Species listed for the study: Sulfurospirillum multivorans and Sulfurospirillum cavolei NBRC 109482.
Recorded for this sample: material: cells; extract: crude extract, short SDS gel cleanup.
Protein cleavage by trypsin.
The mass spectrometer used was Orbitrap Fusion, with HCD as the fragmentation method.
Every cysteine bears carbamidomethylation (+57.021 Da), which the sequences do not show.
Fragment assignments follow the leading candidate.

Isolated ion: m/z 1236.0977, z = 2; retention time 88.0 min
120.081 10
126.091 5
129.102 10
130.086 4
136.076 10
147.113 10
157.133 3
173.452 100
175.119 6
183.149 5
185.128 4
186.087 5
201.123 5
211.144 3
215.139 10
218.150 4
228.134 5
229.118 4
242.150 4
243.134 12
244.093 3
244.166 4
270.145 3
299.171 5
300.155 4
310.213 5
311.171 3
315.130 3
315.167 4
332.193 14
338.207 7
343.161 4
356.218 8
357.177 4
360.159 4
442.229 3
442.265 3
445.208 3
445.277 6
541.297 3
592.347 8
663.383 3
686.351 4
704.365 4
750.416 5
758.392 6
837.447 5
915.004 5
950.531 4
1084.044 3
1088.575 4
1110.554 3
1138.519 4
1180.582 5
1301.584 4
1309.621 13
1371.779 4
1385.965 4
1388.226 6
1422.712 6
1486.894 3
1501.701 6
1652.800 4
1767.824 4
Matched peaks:
| m/z | ion |
|---|---|
| 147.113 | y1 +K |
| 218.150 | y2 +A |
| 332.193 | y3 +N |
| 445.277 | y4 +I |
| 592.347 | y5 +F |
| 663.383 | y6 +A |
| 750.416 | y7 +S |
| 837.447 | y8 +S |
| 950.531 | y9 +L |
| 1180.582 | y11 +DD |
| 1309.621 | y12 +E |
| 1422.712 | y13 +I |
| 1652.800 | y15 +TE |
| 1767.824 | y16 +D |
| 243.134 | b2 +EI |
| 356.218 | b3 +I |
| 541.297 | b5 +AN |
| 704.365 | b6 +Y |
| 129.102 | y1-H2O |
| 130.086 | y1-NH3 |
| 201.123 | y2-NH3 |
| 315.167 | y3-NH3 |
| 338.207 | b3-H2O |
| 686.351 | b6-H2O |
| 215.139 | a2 |
| 157.133 | internal-IA-CO |
| 185.128 | internal-IA |
| 186.087 | internal-AN |
| 228.134 | internal-IN |
| 229.118 | internal-DL |
| 299.171 | internal-IAN |
| 120.081 | immonium F |
| 136.076 | immonium Y |
Proposed sequence: EIIANYDTEIEDDLSSAFINAK, probability 0.99
PTMs: none; Intensity explained: 48%; Backbone bonds with an ion: 17 of 21; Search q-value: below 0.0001; Protein match: Phosphomannomutase / phosphoglucomutase (SMUL_2488, A0AA86DYX0); Precursor neutral mass: 2470.181 Da; Order not fixed by the main ion series: E1-I2, A4-N5, T8-E9